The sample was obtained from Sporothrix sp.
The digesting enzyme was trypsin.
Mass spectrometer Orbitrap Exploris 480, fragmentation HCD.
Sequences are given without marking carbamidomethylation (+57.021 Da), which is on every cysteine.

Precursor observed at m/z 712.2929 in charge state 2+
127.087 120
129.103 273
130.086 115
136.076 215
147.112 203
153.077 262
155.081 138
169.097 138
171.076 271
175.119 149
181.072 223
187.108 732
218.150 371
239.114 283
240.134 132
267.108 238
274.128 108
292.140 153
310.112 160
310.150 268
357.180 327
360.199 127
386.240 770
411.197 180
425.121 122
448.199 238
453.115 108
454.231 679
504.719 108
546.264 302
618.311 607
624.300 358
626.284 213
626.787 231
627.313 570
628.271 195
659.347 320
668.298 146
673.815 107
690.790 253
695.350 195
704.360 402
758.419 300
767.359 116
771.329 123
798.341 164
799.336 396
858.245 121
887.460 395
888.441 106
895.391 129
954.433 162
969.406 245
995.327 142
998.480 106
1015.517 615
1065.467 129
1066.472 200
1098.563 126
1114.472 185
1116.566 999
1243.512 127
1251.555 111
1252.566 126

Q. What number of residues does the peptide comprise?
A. It has 12 residues.

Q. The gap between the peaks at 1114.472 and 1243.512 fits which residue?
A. Subtraction gives 129.040, which matches the residue mass of glutamate (E) (129.043).

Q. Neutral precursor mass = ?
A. (m/z − 1.00728) × 2 = 1422.571 Da.

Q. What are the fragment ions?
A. 147.112 = y1, 218.150 = y2, 386.240 = y4, 954.433 = y9, 1114.472 = y10, 1243.512 = y11, 181.072 = b1, 310.112 = b2, 129.103 = y1-H2O, 130.086 = y1-NH3, 153.077 = a1, 136.076 = Imm-Y

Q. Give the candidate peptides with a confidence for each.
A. (carb)-HECSTCGYPAAK, very likely, 90%

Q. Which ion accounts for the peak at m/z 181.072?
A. That's b1 at m/z 181.072, in other words the first residue (H), charge 1+.

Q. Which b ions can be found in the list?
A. b1 and b2.